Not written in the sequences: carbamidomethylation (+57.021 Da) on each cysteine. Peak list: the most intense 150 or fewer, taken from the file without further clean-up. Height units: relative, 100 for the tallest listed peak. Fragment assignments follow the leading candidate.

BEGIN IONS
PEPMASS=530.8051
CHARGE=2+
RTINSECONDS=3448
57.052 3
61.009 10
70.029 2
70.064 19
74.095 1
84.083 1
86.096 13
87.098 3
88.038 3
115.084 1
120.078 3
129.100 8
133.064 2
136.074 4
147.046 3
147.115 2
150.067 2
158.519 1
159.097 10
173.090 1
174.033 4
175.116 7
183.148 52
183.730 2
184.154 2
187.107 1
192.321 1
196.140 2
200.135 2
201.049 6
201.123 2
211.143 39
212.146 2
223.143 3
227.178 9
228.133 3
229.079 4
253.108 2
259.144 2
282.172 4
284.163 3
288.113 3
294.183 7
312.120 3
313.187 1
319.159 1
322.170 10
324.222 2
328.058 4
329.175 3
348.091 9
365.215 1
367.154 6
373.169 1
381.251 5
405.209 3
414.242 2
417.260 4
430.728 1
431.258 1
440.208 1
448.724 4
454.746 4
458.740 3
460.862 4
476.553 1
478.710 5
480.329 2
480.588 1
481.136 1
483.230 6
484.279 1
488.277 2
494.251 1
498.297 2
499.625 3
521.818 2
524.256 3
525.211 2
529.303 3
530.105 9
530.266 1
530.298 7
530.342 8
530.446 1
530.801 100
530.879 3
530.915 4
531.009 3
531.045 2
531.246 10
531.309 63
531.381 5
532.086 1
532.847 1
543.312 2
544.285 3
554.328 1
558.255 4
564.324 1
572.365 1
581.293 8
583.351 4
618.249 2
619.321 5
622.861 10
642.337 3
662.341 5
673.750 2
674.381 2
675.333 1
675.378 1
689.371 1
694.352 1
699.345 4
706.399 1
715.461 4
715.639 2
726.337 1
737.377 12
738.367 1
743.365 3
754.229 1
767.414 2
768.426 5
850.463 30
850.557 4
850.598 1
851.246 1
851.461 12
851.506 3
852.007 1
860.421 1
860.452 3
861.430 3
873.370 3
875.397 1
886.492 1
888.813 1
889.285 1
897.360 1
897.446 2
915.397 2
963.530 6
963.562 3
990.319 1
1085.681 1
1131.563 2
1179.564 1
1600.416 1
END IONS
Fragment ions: y1 (147.12) | y2 (294.18) | y3 (365.22) | y5 (581.29) | y7 (737.38) | y8 (850.46) | y9 (963.56) | b2 (211.14) | b3 (324.22) | b4 (381.25) | y6-H2O (662.34) | a2 (183.15) | int. VS (187.11) | int. IL (227.18) | int. GVSE (373.17) | P immonium (70.06) | L/I immonium (86.10) | F immonium (120.08) | L/I immonium isotope (87.10) | b2 isotope (212.15)
Leading candidate: PILGVSEAFK
Confidence in the match: confident, 99%
Modified residues: none; Mass error: -0.8 ppm; Explained intensity: 29%; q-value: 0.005; From protein: Aspartate aminotransferase (L484_014455, W9QJN2); Peptide ends: one end was not made by the enzyme; Order not shown by the fragments: S6-E7

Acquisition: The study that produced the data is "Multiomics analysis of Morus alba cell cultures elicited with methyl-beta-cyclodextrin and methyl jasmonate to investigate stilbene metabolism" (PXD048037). The sample was sourced from Morus alba. Sample conditions: material: suspension culture cells; extract: total protein, phenol extraction, tryptic digest; time: 24 h. Proteolysis was carried out with trypsin. Data were collected with CID fragmentation on 6550 iFunnel Q-TOF LC/MS.